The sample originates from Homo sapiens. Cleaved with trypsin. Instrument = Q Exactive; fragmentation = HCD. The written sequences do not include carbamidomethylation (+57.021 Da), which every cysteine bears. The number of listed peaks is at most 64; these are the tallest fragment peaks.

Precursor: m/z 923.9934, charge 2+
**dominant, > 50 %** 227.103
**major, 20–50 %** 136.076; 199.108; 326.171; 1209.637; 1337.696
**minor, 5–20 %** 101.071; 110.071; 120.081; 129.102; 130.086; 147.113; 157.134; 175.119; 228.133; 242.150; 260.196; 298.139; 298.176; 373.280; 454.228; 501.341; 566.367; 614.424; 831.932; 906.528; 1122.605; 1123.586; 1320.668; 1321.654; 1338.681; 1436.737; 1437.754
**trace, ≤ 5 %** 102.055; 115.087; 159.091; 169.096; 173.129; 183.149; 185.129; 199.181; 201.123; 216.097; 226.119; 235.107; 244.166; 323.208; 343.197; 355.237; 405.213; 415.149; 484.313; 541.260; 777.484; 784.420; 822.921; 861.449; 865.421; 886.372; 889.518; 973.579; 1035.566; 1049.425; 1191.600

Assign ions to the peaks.
147.113  y1
260.196  y2
373.280  y3
501.341  y4
614.424  y5
777.484  y6
906.528  y7
1035.566  y8
1122.605  y9
1209.637  y10
1337.696  y11
831.932  y14^2
185.129  b2
129.102  y1-H2O
130.086  y1-NH3
484.313  y4-NH3
1320.668  y11-NH3
822.921  y14-H2O^2
157.134  a2
298.139  int APE
326.171  int PEV
355.237  int IQL
405.213  int YIQ
454.228  int PEVQ
541.260  int PEVQS
101.071  imm. Q
102.055  imm. E
136.076  imm. Y

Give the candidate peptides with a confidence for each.
LAPEVQSSEEYIQLLK
Conf.: 99%
Could also be: none found

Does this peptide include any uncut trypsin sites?
The peptide contains none.

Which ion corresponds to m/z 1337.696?
m/z 1337.696 is y11: the last 11 residues (QSSEEYIQLLK), charge 1+.